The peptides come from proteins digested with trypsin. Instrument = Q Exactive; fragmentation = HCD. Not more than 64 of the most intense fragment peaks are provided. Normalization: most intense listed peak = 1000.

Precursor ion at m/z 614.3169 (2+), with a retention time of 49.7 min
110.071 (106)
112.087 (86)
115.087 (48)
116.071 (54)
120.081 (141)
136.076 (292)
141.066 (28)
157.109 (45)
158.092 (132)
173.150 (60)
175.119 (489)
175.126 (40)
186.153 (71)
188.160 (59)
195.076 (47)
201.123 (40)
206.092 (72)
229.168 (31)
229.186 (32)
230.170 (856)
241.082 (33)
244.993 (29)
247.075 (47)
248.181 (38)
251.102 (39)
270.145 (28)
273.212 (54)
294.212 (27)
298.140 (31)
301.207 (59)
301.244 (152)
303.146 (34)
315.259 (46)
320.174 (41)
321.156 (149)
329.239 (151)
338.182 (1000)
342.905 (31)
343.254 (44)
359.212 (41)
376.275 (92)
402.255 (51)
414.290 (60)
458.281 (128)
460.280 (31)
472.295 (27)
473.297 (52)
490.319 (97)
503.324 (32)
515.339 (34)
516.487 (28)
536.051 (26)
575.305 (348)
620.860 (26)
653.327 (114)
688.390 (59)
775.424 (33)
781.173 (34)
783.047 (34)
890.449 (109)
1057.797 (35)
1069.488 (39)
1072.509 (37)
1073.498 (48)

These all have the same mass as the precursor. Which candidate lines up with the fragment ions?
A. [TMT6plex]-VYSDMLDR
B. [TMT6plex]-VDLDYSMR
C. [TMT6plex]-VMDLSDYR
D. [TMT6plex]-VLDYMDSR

C = [TMT6plex]-VMDLSDYR. How many b and y ions does each candidate match? 2 for A, 2 for B, 9 for C and 2 for D.

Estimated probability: 99%
Fragment ions: y1 +R 175.119, y2 +Y 338.182, y5 +LSD 653.327, b1 +[TMT6plex]-V 329.239, b2 +M 460.280, b3 +D 575.305, b4 +L 688.390, b5 +S 775.424, b6 +D 890.449, y1-H2O 157.109, y1-NH3 158.092, y2-H2O 320.174, y2-NH3 321.156, a1 301.244, internal-LS 201.123, internal-MD 247.075, R-NH3 immonium 112.087, Y immonium 136.076, cleaved tag 230.170